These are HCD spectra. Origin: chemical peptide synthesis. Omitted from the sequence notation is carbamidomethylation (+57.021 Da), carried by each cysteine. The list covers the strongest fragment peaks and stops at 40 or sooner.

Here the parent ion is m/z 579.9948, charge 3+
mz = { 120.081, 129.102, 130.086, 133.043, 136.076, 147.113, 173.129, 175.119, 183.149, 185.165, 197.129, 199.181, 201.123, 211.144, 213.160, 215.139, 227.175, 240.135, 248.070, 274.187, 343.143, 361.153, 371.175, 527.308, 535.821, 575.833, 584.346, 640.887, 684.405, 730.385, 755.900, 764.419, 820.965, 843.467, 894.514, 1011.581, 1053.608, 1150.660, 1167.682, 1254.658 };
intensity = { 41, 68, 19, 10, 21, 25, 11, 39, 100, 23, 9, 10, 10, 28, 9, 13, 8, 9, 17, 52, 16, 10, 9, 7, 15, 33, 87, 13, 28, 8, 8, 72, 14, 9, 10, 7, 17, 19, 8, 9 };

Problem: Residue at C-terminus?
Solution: Arginine (R).

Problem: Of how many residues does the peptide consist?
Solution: 15 amino acid residues.

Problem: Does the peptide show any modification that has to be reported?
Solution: No, there is none to report.

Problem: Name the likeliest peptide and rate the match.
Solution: PICSLPPLLTRSEVR, 99%

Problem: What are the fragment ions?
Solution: 133.043 = imm C(cam), 173.129 = SL-CO internal, 175.119 = y(1), 183.149 = a(2), 197.129 = LT-H2O internal, 199.181 = LL-CO internal, 201.123 = SL internal, 211.144 = b(2), 215.139 = LT internal, 227.175 = LL internal, 248.070 = CS internal, 274.187 = y(2), 343.143 = ICS-H2O internal, 361.153 = ICS internal, 371.175 = b(3), 527.308 = y(9)-NH3 2+, 535.821 = y(9) 2+, 575.833 = y(10)-NH3 2+, 584.346 = y(10) 2+, 640.887 = y(11) 2+, 684.405 = y(12) 2+, 730.385 = y(6)-NH3, 755.900 = y(13)-NH3 2+, 764.419 = y(13) 2+, 820.965 = y(14) 2+, 843.467 = y(7)-NH3, 1053.608 = y(9)-NH3, 1150.660 = y(10)-NH3, 1167.682 = y(10)

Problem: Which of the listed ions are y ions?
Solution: y1, y2, y9, y10, y11, y12, y13 and y14.

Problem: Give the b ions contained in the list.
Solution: b2 and b3.

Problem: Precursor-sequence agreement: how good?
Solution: Taking 579.9942 as the calculated m/z, the error equals +1.1 ppm.